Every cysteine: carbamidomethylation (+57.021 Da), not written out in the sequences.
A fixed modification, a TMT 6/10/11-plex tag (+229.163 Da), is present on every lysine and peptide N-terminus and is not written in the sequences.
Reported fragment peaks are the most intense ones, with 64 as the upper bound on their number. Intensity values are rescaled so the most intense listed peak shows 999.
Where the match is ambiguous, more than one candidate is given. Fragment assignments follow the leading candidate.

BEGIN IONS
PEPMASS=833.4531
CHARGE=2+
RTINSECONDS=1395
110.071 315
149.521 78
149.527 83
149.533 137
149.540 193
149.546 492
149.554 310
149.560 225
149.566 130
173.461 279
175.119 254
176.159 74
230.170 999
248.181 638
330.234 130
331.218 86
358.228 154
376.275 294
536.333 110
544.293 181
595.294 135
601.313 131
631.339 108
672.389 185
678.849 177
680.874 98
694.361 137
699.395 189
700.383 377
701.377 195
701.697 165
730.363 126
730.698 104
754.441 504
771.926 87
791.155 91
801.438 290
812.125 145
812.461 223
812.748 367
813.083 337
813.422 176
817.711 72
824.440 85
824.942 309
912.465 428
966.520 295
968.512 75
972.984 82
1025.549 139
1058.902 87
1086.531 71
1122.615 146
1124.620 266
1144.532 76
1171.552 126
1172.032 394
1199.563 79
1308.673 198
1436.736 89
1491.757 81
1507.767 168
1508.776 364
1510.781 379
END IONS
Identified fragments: 175.119: y1, 754.441: y6, 966.520: y8, 1122.615: y10, 1308.673: y12, 358.228: b1, 544.293: b3, 601.313: b4, 700.383: b5, 912.465: b7, 1025.549: b8, 1124.620: b9, 631.339: b10++, 680.874: b11++, 330.234: a1, 672.389: a5, 824.440: precursor-H2O++, 824.942: precursor-NH3++, 110.071: imm(H), 230.170: whole tag
Candidate: QGEGVPDLVHVMR
Match confidence: very high
PTMs: only the fixed ones; Calculated monoisotopic mass: 1664.8871 Da; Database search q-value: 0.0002; From protein: Protein phosphatase 1A (PPM1A, P35813); Organism: Homo sapiens; Measured neutral mass: 1664.892 Da; Order not fixed by the main ion series: G2-E3, P6-D7

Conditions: Sample organism: Homo sapiens. Enzyme used for proteolysis: trypsin. Fragmentation by HCD; spectra measured on Orbitrap Fusion.